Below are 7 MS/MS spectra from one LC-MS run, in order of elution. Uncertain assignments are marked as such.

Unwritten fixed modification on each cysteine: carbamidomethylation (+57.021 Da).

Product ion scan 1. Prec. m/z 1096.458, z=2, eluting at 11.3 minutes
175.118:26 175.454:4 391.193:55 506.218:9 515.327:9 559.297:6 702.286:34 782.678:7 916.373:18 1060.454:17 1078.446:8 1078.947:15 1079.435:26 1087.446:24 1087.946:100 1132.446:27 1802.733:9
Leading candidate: QGSSVSQDRDSEGHSEDSER
How sure: high, 90%
Not ruled out: none found
Mods: none; Calculated monoisotopic mass: 2190.9010 Da; Neutral mass: 2190.901 Da; Stretches of unproven order: Q1-D8, R9-D10, S11-E12, G13-E16, S18-E19
Annotated peaks: 175.118 -> y1; 391.193 -> y3; 506.218 -> y4; 916.373 -> y8; 1132.446 -> y10; 702.286 -> y12²⁺; 1060.454 -> b10; 1087.446 -> p-H2O²⁺; 1087.946 -> p-NH3²⁺

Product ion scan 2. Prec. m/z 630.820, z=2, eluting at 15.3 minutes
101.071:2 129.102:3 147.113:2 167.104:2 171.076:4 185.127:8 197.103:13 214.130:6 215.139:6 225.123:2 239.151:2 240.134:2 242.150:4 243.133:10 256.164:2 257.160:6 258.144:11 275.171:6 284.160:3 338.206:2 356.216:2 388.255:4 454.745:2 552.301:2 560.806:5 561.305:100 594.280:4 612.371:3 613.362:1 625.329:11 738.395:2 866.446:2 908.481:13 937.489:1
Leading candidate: no peptide assigned
Neutral mass: 1259.625 Da

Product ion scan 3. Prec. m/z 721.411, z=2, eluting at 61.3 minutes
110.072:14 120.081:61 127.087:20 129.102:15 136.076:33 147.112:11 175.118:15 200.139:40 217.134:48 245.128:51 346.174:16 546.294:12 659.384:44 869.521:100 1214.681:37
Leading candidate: NLPFTPILASVNR
How sure: high, 90%
Not ruled out: none found
Mods: none; Calculated monoisotopic mass: 1440.8089 Da; Neutral mass: 1440.807 Da; Stretches of unproven order: N1-L2, P3-T5, P6-I7, A9-N12
Annotated peaks: 175.118 -> y1; 546.294 -> y5; 659.384 -> y6; 869.521 -> y8; 1214.681 -> y11; 200.139 -> a2; 217.134 -> internal PF-CO; 245.128 -> internal PF; 346.174 -> internal PFT; 120.081 -> imm(F)

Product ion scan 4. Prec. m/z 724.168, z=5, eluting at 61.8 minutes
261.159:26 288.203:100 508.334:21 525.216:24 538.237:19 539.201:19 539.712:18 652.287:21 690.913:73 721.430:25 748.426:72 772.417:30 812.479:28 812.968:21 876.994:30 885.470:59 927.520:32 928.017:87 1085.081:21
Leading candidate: DPDDHTVCHLLFANQTEKDILLRPELEELR
How sure: high, 90%
Not ruled out: none found
Mods: only the fixed ones; Calculated monoisotopic mass: 3615.7991 Da; Neutral mass: 3615.804 Da; Stretches of unproven order: D1-H9, F12-Q15, I20-R23, P24-E28, L29-R30
Annotated peaks: 288.203 -> y2; 885.470 -> y7; 690.913 -> y11²⁺; 748.426 -> y12²⁺; 812.479 -> y13²⁺; 876.994 -> y14²⁺; 927.520 -> y15²⁺; 539.201 -> b9²⁺; 652.287 -> b11²⁺; 261.159 -> internal LF

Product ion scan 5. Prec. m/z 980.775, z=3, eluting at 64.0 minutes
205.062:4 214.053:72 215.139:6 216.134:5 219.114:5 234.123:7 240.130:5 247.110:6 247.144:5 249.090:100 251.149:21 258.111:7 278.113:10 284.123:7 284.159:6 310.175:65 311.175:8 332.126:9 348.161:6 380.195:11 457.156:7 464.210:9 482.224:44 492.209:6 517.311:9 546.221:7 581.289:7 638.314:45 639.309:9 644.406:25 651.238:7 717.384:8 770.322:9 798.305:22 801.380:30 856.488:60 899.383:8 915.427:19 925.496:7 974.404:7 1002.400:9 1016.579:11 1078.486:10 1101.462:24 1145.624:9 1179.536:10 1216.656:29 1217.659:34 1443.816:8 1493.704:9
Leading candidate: TM[+15.9949]VGFGPEDDHFVAELTYNYGVGDYK
How sure: high, 90%
Not ruled out: none found
Mods: oxidation on M2; Calculated monoisotopic mass: 2939.2960 Da; Neutral mass: 2939.303 Da; Stretches of unproven order: T1-M2, G4-L16, G23-D24, Y25-K26
Annotated peaks: 310.175 -> y2; 482.224 -> y4; 581.289 -> y5; 638.314 -> y6; 801.380 -> y7; 915.427 -> y8; 1078.486 -> y9; 1179.536 -> y10; 249.090 -> b2; 348.161 -> b3; 464.210 -> y4-H2O; 284.159 -> b3-CH4SO; 284.123 -> internal GPE; 457.156 -> internal PEDD

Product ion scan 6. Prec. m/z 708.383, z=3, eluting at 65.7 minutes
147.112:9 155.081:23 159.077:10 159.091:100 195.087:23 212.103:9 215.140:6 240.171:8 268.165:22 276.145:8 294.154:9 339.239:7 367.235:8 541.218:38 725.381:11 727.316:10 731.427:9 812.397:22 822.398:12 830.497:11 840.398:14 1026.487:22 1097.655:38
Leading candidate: HGVSCVSLWPGIVQTELLK
How sure: very high, 99%
Not ruled out: none found
Mods: only the fixed ones; Calculated monoisotopic mass: 2122.1245 Da; Neutral mass: 2122.127 Da; Stretches of unproven order: H1-G2, S4-C5, V6-S7, P10-I12, Q14-L18
Annotated peaks: 147.112 -> y1; 731.427 -> y6; 830.497 -> y7; 1097.655 -> y10; 195.087 -> b2; 294.154 -> b3; 541.218 -> b5; 727.316 -> b7; 840.398 -> b8; 1026.487 -> b9; 276.145 -> b3-H2O; 822.398 -> b8-H2O; 155.081 -> internal PG; 268.165 -> internal PGI; 367.235 -> internal PGIV; 159.091 -> imm(W)

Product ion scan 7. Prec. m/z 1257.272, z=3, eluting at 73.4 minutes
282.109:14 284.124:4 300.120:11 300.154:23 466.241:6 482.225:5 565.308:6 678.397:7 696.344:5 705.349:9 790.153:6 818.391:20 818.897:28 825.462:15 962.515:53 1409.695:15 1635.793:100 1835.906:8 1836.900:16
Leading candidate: LGELTM[+15.9949]TDATPDSLSLSWTVPEGQFDHFLVQYR
How sure: high, 90%
Not ruled out: none found
Mods: oxidation on M6; Calculated monoisotopic mass: 3768.7981 Da; Neutral mass: 3768.794 Da; Stretches of unproven order: L1-E3, L4-W18, T19-V20, P21-E22, G23-D26, Q31-R33
Annotated peaks: 466.241 -> y3; 565.308 -> y4; 678.397 -> y5; 825.462 -> y6; 962.515 -> y7; 1409.695 -> y11; 705.349 -> y11²⁺; 1635.793 -> y13; 818.391 -> y13²⁺; 1835.906 -> y15; 300.154 -> b3; 696.344 -> y11-H2O²⁺; 282.109 -> internal PDS-H2O; 284.124 -> internal PEG; 300.120 -> internal PDS; 818.897 -> y13²⁺ iso1; 1836.900 -> y15 iso1

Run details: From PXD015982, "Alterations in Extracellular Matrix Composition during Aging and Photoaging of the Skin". Taxonomy: Homo sapiens. Recorded for this sample: material: skin, hip; extract: cellular fraction (NaCl/CHAPS). Digest: trypsin. Measurements were performed with LTQ Orbitrap Velos as the instrument.